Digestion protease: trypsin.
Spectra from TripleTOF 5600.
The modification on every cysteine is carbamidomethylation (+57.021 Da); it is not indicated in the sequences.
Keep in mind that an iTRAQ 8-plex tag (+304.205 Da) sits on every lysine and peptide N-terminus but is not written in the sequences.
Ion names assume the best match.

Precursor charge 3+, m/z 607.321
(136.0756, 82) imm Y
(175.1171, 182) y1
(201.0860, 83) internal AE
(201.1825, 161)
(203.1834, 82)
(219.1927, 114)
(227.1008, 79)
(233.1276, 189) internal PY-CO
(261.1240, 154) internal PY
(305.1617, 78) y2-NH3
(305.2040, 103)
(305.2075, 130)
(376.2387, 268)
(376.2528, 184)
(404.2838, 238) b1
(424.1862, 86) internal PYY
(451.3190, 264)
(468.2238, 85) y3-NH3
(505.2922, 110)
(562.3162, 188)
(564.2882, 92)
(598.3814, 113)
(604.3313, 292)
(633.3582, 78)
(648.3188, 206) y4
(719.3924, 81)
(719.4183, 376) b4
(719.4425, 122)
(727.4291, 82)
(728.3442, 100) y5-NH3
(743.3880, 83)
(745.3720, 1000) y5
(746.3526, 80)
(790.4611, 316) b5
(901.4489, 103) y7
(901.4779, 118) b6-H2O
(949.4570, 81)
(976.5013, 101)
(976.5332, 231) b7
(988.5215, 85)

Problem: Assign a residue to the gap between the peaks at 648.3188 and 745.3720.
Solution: Gap of 97.0532 observed, consistent with residue mass 97.0528 for proline (P).

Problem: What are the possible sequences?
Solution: VSDLAEGVPYYFR
Estimated probability: 99%

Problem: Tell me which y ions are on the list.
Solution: y1, y4, y5 and y7.

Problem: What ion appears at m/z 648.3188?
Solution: At m/z 648.3188: y4, corresponding to the last 4 residues (YYFR), charge 1+.

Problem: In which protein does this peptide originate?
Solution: Titin (TTN, A0ABI8A553), residues 30652 to 30664.

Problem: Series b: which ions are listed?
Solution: b1, b4, b5 and b7.